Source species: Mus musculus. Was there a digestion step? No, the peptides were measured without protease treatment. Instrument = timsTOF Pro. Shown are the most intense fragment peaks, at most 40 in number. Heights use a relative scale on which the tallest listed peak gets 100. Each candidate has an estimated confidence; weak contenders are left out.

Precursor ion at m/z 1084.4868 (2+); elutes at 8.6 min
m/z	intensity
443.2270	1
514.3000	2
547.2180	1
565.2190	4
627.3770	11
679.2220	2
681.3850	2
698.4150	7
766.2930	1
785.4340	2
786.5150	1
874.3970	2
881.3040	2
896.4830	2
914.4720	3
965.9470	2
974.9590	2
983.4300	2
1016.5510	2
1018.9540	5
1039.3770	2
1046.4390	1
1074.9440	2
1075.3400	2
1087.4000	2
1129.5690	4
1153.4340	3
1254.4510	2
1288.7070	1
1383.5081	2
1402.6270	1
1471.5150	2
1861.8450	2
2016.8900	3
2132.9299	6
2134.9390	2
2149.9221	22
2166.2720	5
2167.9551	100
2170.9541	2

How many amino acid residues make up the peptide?
The peptide has 22 residues.

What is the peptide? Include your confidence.
SINKALASETNGTDSNGSNSSN
Posterior probability: 0.99
Not ruled out: none found

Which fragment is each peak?
* 565.22 = y6
* 766.29 = y8
* 881.30 = y9
* 1039.38 = y11
* 1153.43 = y12
* 1383.51 = y14
* 514.30 = b5
* 627.38 = b6
* 698.42 = b7
* 785.43 = b8
* 914.47 = b9
* 1129.57 = b11
* 874.40 = b18^2
* 1861.85 = b19
* 974.96 = b20^2
* 547.22 = y6-18
* 681.39 = b7-17
* 896.48 = b9-18
* 965.95 = b20-18^2
* 2167.96 = parent

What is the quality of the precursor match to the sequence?
Error in ppm: -1.6 (calculated m/z 1084.4885).